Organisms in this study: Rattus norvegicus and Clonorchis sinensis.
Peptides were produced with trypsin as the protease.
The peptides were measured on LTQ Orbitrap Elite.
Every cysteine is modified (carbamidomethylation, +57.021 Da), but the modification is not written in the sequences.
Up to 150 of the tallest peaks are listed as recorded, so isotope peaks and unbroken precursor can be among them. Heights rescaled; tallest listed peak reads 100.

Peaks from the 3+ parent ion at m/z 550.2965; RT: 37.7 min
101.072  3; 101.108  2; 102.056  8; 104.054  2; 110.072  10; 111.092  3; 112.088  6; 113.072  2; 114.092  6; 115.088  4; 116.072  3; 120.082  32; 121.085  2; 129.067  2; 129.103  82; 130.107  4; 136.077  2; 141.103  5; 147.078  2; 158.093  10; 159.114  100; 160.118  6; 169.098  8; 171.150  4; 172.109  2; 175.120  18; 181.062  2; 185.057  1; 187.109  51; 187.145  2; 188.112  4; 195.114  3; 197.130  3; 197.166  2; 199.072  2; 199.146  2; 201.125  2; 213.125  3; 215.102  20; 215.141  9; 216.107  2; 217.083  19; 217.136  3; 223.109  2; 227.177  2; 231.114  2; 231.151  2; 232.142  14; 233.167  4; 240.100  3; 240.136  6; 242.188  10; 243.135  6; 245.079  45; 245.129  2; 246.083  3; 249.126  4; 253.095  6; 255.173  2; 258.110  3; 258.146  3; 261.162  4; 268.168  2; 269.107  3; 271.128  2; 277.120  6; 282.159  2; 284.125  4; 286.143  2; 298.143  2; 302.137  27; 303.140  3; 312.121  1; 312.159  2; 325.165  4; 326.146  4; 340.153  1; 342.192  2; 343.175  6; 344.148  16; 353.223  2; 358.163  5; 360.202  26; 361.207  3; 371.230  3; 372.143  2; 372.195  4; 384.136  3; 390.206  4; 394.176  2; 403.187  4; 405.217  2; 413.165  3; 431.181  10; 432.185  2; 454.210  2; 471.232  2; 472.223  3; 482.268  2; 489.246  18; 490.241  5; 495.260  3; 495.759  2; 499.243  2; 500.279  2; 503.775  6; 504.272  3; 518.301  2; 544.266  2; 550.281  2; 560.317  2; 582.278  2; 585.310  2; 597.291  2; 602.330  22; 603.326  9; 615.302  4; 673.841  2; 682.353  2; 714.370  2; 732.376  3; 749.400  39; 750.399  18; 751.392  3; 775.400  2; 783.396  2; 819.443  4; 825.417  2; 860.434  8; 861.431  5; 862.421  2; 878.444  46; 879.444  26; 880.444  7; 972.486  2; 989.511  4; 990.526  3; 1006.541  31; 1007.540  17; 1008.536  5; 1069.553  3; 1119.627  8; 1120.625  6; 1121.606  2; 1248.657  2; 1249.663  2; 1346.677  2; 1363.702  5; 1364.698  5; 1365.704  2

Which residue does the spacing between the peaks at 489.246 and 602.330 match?
The gap comes to 113.084. The residue that fits is leucine or isoleucine (L/I), residue mass 113.084.

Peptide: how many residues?
Residues: 14.

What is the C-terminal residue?
Arginine, i.e. R.

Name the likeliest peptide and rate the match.
- VSVDELKEFLEQGR (secure, 99%)

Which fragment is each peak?
175.120: y1 +R, 232.142: y2 +G, 360.202: y3 +Q, 489.246: y4 +E, 245.129: y4^2, 602.330: y5 +L, 749.400: y6 +F, 878.444: y7 +E, 1006.541: y8 +K, 503.775: y8^2, 1119.627: y9 +L, 560.317: y9^2, 1248.657: y10 +E, 1363.702: y11 +D, 682.353: y11^2, 775.400: y13^2 +SV, 187.109: b2 +VS, 158.093: y1-NH3, 342.192: y3-H2O, 343.175: y3-NH3, 471.232: y4-H2O, 472.223: y4-NH3, 732.376: y6-NH3, 860.434: y7-H2O, 989.511: y8-NH3, 495.260: y8-NH3^2, 1346.677: y11-NH3, 673.841: y11-NH3^2, 169.098: b2-H2O, 268.168: b3-H2O, 159.114: a2, 215.102: int VD, 215.141: int EL-CO, 217.083: int DE-CO, 233.167: int FL-CO, 240.100: int EQ-H2O, 240.136: int KE-H2O, 242.188: int LK, 243.135: int EL, 245.079: int DE, 249.126: int EF-CO, 258.110: int EQ, 258.146: int KE, 261.162: int FL, 277.120: int EF, 284.125: int SVD-H2O, 302.137: int SVD, 340.153: int DEL-H2O, 344.148: int VDE, 353.223: int ELK-H2O, 358.163: int DEL, 371.230: int ELK, 372.195: int EFL-H2O, 390.206: int EFL, 405.217: int KEF, 431.181: int SVDE, 500.279: int ELKE, 518.301: int LKEF, 101.072: imm(Q), 101.108: imm(K), 102.056: imm(E), 112.088: imm(R-NH3), 120.082: imm(F), 121.085: imm(F) 13C, 160.118: a2 13C, 188.112: b2 13C, 216.107: int VD 13C, 246.083: int DE 13C, 303.140: int SVD 13C, 361.207: y3 13C, 432.185: int SVDE 13C, 495.759: y8-NH3^2 13C, 504.272: y8^2 13C, 750.399: y6 13C, 861.431: y7-H2O 13C, 879.444: y7 13C, 880.444: y7 13C2, 1007.540: y8 13C, 1008.536: y8 13C2, 1120.625: y9 13C, 1249.663: y10 13C, 1364.698: y11 13C, 1365.704: y11 13C2